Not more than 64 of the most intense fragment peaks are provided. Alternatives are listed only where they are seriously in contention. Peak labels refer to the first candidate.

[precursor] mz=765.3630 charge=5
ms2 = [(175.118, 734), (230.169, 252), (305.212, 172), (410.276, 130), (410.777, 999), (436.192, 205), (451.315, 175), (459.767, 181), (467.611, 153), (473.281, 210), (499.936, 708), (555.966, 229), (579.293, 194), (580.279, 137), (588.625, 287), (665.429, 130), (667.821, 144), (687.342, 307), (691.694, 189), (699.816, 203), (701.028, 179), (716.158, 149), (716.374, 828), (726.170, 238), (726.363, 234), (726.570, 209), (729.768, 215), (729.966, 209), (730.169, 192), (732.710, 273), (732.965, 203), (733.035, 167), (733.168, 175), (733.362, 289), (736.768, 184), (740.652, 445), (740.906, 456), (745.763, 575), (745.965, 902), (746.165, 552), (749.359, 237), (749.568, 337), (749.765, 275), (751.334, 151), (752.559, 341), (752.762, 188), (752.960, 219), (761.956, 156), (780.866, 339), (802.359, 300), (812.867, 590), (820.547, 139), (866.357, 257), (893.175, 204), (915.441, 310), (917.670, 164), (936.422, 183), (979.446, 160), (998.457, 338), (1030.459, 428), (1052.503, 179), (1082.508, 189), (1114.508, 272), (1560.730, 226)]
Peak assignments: 410.777 is b2-H3PO4 2+, 745.965 is precursor-H3PO4 5+ iso1, 175.118 is y1, 812.867 is y15 2+, 745.763 is precursor-H3PO4 5+, 746.165 is precursor-H3PO4 5+ iso2, 1030.459 is y20 2+, 752.559 is precursor-CH4SO 5+, 780.866 is y15-CH4SO 2+, 998.457 is y20-CH4SO 2+, 915.441 is y8-CH4SO, 687.342 is y6-CH4SO, 802.359 is y7-CH4SO, 588.625 is b10 3+, 1114.508 is y22 2+, 866.357 is y7, 1560.730 is y15-CH4SO, 752.960 is precursor-CH4SO 5+ iso2, 436.192 is PGSGH internal, 699.816 is y13 2+, 1082.508 is y22-CH4SO 2+, 752.762 is precursor-CH4SO 5+ iso1, 459.767 is b2 2+, 1052.503 is y9-CH4SO, 305.212 is intact tag, 979.446 is y8, 761.956 is precursor-NH3 5+, 751.334 is y6, 667.821 is y13-CH4SO 2+, 820.547 is b2-H3PO4
Suggested sequence: (+304.21)-K(+304.21)T(+79.97)PEGRAS(+79.97)PAPGSGHPEGPGAHLDM(+15.99)NSLDR - 90%
Modifications: a TMTpro tag on the N-terminus, a TMTpro tag on K1, phosphorylation on T2, phosphorylation on S8 and oxidation on M25; Chemical formula: C142[13C]14H252N44[15N]4O57P2S; Calculated monoisotopic mass: 3821.7843 Da; Share of listed intensity explained: 54%; Bond coverage: 9 of 29; From protein: Mitochondrial import receptor subunit TOM70 (TOMM70, O94826); Species: Homo sapiens; Measured neutral mass: 3821.779 Da; Order not fixed by the main ion series: K1-T2, P3-S8, P9-A10, P11-H15, P16-E17, G18-H22, M25-D29

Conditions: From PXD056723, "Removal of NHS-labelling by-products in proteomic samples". Organisms in this study: Homo sapiens and Bos taurus. Sample conditions: strain: Expi293; material: cell line tryptic peptides; treatment: pooled quench conditions; extract: phosphopeptide enriched (Zr IMAC); pooled channels: Tris, hydroxylamine, methylamine quench. Protein digestion was performed with trypsin. Tandem mass spectra were obtained on Orbitrap Ascend by means of HCD fragmentation.